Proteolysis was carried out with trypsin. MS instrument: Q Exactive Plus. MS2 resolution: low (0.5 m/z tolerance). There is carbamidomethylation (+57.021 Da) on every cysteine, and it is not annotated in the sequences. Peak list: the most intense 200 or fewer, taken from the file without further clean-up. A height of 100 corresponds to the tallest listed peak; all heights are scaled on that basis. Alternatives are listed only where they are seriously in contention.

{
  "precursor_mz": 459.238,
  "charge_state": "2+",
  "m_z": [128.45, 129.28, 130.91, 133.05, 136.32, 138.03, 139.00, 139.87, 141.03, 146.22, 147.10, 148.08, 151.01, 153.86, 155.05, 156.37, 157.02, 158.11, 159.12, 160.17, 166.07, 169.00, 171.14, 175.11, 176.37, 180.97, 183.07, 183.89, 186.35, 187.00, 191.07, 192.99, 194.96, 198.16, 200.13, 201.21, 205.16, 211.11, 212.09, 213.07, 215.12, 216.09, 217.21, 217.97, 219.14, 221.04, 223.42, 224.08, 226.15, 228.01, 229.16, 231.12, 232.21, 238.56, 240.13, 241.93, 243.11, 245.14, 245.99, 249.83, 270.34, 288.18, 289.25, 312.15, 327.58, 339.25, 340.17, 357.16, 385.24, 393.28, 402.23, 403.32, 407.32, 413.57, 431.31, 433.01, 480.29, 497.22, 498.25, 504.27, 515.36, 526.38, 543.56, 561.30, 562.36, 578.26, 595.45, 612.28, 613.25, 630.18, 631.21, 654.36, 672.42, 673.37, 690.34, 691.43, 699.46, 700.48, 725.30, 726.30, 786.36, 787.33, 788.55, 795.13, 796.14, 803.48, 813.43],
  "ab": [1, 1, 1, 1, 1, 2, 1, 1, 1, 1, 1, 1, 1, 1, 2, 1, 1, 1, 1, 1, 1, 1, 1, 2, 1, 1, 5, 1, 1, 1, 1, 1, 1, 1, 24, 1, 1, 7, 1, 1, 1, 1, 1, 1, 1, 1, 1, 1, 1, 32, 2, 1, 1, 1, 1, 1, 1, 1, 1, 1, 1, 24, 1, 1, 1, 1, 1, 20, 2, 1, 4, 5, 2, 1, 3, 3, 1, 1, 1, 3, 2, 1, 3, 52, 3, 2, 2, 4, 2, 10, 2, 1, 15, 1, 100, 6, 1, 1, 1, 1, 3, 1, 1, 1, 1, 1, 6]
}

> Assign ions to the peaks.
y2 +IR at 288.18 | y3 +D at 403.32 | y4 +T at 504.27 | y5 +G at 561.30 | y6 +E at 690.34 | y7++ +L at 402.23 | b2 +NL at 228.01 | b3 +E at 357.16 | b6 +GTD at 630.18 | y6-H2O at 672.42 | y7-NH3 at 786.36 | b2-NH3 at 211.11 | b6-H2O at 612.28 | a2 at 200.13 | y5 isotope at 562.36 | b6 isotope at 631.21 | y6-H2O isotope at 673.37 | y6 isotope at 691.43 | y7-NH3 isotope at 787.33

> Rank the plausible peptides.
NLEGTDIR
ID confidence: 0.99
Could also be: none found

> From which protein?
DNA topoisomerase 4 subunit B (parE, Q59192), residues 310 to 317.